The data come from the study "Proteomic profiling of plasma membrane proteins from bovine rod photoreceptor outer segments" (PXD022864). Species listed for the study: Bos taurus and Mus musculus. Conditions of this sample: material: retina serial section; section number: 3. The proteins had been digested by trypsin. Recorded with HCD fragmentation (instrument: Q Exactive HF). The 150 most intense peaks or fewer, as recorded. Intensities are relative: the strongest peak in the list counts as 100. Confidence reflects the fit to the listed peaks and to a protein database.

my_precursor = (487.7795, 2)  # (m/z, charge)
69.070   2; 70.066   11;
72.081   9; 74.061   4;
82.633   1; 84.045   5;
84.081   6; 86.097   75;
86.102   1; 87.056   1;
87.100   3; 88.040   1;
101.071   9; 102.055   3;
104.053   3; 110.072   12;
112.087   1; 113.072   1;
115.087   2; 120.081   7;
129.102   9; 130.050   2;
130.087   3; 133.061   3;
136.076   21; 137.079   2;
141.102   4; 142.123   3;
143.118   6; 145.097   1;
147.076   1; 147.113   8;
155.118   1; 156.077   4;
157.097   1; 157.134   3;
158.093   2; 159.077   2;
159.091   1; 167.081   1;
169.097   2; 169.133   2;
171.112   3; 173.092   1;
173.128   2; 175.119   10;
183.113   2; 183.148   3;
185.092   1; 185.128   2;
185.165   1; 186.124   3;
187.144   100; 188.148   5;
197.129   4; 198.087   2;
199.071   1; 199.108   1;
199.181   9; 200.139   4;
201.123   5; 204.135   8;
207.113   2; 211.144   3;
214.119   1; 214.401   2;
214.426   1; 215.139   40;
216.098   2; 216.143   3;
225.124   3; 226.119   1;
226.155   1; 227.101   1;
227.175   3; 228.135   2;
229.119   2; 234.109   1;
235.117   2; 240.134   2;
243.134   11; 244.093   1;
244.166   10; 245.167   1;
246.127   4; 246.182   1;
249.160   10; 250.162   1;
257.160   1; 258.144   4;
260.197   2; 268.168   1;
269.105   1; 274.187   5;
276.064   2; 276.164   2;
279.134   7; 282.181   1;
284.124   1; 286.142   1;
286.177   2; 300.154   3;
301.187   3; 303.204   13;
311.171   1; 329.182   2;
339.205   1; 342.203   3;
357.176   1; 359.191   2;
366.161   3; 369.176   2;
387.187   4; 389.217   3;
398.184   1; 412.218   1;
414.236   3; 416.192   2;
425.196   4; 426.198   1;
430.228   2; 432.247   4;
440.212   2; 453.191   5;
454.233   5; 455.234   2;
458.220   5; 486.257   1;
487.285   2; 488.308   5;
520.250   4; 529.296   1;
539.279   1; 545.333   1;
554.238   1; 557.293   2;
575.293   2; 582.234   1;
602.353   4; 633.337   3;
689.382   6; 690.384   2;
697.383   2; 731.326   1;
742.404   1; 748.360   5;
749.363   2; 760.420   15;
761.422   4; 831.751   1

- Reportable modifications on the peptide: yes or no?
  No modifications to list.

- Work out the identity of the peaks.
  72.081 [immonium V]; 74.061 [a1]; 84.045 [immonium E-H2O]; 84.081 [immonium K-NH3]; 86.097 [immonium L/I]; 87.100 [immonium L/I iso1]; 102.055 [immonium E]; 129.102 [y1-H2O]; 130.087 [y1-NH3]; 143.118 [internal GL-CO]; 147.113 [y1]; 157.097 [internal VG]; 157.134 [internal LA-CO]; 159.077 [internal AS]; 171.112 [internal GL]; 185.128 [internal LA]; 186.124 [y2-H2O]; 187.144 [a2]; 188.148 [a2 iso1]; 197.129 [b2-H2O]; 198.087 [internal ASG-H2O]; 201.123 [internal EV-CO]; 204.135 [y2]; 215.139 [b2]; 216.098 [internal ASG]; 216.143 [b2 iso1]; 225.124 [internal LE-H2O]; 229.119 [internal EV]; 240.134 [internal SGL-H2O]; 243.134 [internal LE]; 258.144 [internal SGL]; 268.168 [b3-H2O]; 286.142 [internal EVG]; 286.177 [b3]; 300.154 [internal GLE]; 303.204 [y3]; 329.182 [internal LASG]; 342.203 [internal LEV]; 387.187 [internal SGLE]; 412.218 [b5-H2O]; 414.236 [y4-H2O]; 430.228 [b5]; 432.247 [y4]; 545.333 [y5]; 602.353 [y6]; 689.382 [y7]; 690.384 [y7 iso1]; 742.404 [y8-H2O]; 760.420 [y8]; 761.422 [y8 iso1]

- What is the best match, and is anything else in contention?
  TLASGLEVGK [near certain]

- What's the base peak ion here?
  You are looking at a2 at m/z 187.144, which corresponds to the first 2 residues (TL), charge 1+, minus CO.